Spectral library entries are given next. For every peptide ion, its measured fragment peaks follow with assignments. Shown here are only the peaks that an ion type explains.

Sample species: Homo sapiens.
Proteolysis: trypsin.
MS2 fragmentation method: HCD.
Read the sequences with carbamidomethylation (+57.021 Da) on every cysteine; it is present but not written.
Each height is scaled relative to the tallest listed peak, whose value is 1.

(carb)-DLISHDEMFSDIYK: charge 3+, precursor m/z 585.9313
120.080 1.000 "Imm-F"
129.102 0.216 "y1-H2O"
130.086 0.131 "y1-NH3"
131.045 0.139 "a1"
136.075 0.182 "Imm-Y"
147.112 0.259 "y1"
159.039 0.122 "b1"
173.128 0.079 "IS-CO internal"
183.112 0.071 "IS-H2O internal"
199.180 0.161 "LI-CO internal"
201.122 0.411 "IS internal"
225.097 0.221 "SH internal"
227.174 0.072 "LI internal"
229.117 0.088 "DI internal"
253.092 0.080 "HD internal"
272.122 0.173 "b2"
310.174 0.314 "y2"
340.121 0.112 "SHD internal"
423.258 0.087 "y3"
469.164 0.136 "SHDE internal"
538.285 0.074 "y4"
625.316 0.242 "y5"
642.778 0.243 "y10++"
686.289 0.253 "y11++"
724.323 0.071 "b6"
742.836 0.146 "y12++"
772.380 0.299 "y6"
799.382 0.065 "y13++"
853.370 0.230 "b7"
903.422 0.093 "y7"
984.402 0.066 "b8"
1032.473 0.075 "y8"
1147.499 0.233 "y9"
Probability correct: 99%